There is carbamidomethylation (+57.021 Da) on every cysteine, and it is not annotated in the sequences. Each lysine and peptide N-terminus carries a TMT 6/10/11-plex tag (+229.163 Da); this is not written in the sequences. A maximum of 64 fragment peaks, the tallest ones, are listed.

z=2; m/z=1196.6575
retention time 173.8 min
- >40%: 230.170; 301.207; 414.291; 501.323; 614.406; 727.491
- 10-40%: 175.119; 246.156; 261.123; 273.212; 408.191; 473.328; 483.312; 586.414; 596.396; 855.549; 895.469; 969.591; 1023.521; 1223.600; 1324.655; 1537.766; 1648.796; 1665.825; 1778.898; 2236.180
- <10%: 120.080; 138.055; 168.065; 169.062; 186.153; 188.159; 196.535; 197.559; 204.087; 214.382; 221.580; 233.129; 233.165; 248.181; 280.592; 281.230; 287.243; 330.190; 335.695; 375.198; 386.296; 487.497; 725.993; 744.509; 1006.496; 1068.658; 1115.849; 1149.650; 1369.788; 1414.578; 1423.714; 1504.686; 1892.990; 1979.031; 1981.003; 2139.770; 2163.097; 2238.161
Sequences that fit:
- ALSILQNVTAEQPYFIEAR 99%
PTMs: only the fixed ones | Formula: C106[13C]4H175N26[15N]O32 | Mass error: +0.1 ppm | Backbone bonds with an ion: 14 of 18 | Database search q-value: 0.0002 | From protein: Tetratricopeptide repeat protein 21B (TTC21B, Q7Z4L5) | Position in protein: 673-691 | Organism: Homo sapiens | Observed mass: 2391.300 Da
Fragment annotation:
120.080,F immonium
175.119,y1+
230.170,cleaved tag
233.129,int(PY-CO)
246.156,y2+
261.123,int(PY)
273.212,a1+
301.207,b1+
375.198,y3+
386.296,a2+
408.191,int(PYF)
414.291,b2+
473.328,a3+
483.312,b3-H2O+
501.323,b3+
586.414,a4+
596.396,b4-H2O+
614.406,b4+
727.491,b5+
855.549,b6+
895.469,y7+
969.591,b7+
1006.496,y8-NH3+
1023.521,y8+
1068.658,b8+
1223.600,y10+
1324.655,y11+
1369.788,b11+
1423.714,y12+
1537.766,y13+
1648.796,y14-NH3+
1665.825,y14+
1778.898,y15+
1979.031,y17+

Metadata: Species of origin: Homo sapiens. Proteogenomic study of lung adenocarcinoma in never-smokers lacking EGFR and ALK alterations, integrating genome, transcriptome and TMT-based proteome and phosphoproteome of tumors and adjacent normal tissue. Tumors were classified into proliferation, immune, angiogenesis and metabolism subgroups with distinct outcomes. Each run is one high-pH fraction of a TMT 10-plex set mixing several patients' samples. The sample: material: lung tissue; clinical group: never-smoker lung adenocarcinoma without EGFR or ALK alteration; extract: tryptic peptides, high-pH reversed-phase fraction, global proteome; fraction: 16. The peptides come from proteins digested with trypsin. Instrument: Q Exactive (fragmentation by HCD).